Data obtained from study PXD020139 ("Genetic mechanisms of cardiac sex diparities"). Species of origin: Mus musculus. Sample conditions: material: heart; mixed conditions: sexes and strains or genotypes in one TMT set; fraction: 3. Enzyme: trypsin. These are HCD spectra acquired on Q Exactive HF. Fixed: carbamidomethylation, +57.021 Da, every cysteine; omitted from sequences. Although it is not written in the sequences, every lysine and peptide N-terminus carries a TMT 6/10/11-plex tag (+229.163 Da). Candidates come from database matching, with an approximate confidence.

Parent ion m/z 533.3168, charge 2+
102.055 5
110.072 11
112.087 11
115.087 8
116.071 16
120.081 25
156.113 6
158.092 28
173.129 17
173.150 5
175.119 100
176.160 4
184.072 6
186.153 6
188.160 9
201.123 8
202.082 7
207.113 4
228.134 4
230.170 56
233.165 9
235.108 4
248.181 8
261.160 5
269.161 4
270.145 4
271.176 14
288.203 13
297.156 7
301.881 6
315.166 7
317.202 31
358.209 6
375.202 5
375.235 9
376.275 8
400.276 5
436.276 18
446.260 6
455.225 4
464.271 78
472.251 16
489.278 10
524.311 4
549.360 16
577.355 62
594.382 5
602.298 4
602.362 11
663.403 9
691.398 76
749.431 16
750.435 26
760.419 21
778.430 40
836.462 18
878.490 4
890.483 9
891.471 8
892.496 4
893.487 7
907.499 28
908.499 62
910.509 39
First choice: SFINSIR
Est. probability: 0.99
Alternatives: none
Mods: only the fixed ones | Molecular formula: C45[13C]4H81N12[15N]O13 | Explained intensity: 72% | Cleavages seen: 6 of 6 | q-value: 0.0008 | Source protein: Collagen alpha-6(VI) chain (Col6a6, Q8C6K9) | Species: Mus musculus | Measured neutral mass: 1064.619 Da | Order not fixed by the main ion series: none
Fragment ions: 112.087: immonium R-NH3; 120.081: immonium F; 158.092: y1-NH3; 173.129: internal SI-CO; 175.119: y1; 184.072: internal NS-H2O; 201.123: internal SI; 202.082: internal NS; 228.134: internal IN; 230.170: whole tag; 233.165: internal FI-CO; 261.160: internal FI; 271.176: y2-NH3; 288.203: y2; 297.156: internal INS-H2O; 315.166: internal INS; 317.202: b1; 358.209: y3-NH3; 375.202: internal FIN; 375.235: y3; 436.276: a2; 446.260: b2-H2O; 464.271: b2; 472.251: y4-NH3; 489.278: y4; 524.311: precursor-H2O²⁺; 549.360: a3; 577.355: b3; 602.362: y5; 663.403: a4; 691.398: b4; 749.431: y6; 750.435: a5; 760.419: b5-H2O; 778.430: b5